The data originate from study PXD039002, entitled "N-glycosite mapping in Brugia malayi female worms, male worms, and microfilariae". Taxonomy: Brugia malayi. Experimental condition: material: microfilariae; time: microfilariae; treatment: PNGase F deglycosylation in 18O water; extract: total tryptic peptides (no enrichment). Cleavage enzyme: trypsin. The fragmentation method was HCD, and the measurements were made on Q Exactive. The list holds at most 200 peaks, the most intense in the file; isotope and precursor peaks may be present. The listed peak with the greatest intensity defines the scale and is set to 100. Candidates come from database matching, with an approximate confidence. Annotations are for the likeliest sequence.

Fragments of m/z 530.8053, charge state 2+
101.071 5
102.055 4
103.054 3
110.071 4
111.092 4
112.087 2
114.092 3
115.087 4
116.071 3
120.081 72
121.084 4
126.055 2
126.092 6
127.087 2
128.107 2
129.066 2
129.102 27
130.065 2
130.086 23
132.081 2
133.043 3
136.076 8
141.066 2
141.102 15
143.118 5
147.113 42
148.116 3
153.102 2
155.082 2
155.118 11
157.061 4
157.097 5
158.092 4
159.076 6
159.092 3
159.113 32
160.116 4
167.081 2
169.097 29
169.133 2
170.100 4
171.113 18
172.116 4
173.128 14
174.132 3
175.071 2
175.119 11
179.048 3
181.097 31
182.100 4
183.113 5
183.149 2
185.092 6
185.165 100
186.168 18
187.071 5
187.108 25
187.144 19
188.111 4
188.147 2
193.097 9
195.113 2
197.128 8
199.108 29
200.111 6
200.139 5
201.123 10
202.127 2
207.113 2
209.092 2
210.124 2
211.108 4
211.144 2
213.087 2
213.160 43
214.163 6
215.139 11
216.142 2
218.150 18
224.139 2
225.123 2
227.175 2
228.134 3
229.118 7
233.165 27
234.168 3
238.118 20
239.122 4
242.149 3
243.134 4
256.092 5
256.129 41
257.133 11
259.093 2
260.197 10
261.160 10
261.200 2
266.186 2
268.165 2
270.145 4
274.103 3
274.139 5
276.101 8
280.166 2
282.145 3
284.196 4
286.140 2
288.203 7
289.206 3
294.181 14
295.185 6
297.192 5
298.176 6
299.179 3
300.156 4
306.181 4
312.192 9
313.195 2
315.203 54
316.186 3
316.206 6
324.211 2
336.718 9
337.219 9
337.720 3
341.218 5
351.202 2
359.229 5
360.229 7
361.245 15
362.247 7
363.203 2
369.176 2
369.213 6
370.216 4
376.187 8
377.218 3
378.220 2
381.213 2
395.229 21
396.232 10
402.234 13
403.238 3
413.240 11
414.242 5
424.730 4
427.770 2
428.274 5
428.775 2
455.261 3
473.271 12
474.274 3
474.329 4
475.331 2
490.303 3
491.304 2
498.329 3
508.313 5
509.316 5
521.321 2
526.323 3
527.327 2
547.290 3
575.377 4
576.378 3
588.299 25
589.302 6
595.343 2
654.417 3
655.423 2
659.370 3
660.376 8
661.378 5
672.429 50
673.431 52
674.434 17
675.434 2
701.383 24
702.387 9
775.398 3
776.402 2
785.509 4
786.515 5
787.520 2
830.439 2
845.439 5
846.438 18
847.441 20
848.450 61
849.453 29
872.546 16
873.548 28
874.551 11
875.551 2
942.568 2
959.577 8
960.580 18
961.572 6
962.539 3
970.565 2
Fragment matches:
147.11 → y1
218.15 → y2
315.20 → y3
402.23 → y4
473.27 → y5
588.30 → y6
701.38 → y7
848.45 → y8
424.73 → y8^2+
213.16 → b2
360.23 → b3
659.37 → b6
129.10 → y1-H2O
130.09 → y1-NH3
200.14 → y2-H2O
201.12 → y2-NH3
297.19 → y3-H2O
298.18 → y3-NH3
455.26 → y5-H2O
228.13 → y5-H2O^2+
286.14 → y6-NH3^2+
830.44 → y8-H2O
185.17 → a2
238.12 → ASP-H2O internal
256.09 → DAS-H2O internal
256.13 → ASP internal
274.10 → DAS internal
300.16 → LDA internal
376.19 → FLD internal
120.08 → Imm-F
121.08 → Imm-F 13C
148.12 → y1 13C
186.17 → a2 13C
202.13 → y2-NH3 13C
214.16 → b2 13C
239.12 → ASP-H2O internal 13C
257.13 → ASP internal 13C
299.18 → y3-NH3 13C
316.21 → y3 13C
403.24 → y4 13C
474.27 → y5 13C
589.30 → y6 13C
702.39 → y7 13C
849.45 → y8 13C
Rank 1: VLFLDASPAK
Estimated probability: 99%
Chemical formula: C50H81N11O14
Theoretical neutral mass: 1059.5964 Da
Error: -0.4 ppm
Backbone bonds with an ion: 8 of 9
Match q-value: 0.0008
Protein match: BMA-NPP-12 (bma-npp-12, A0A0H5S8B8)
Residues: 128-137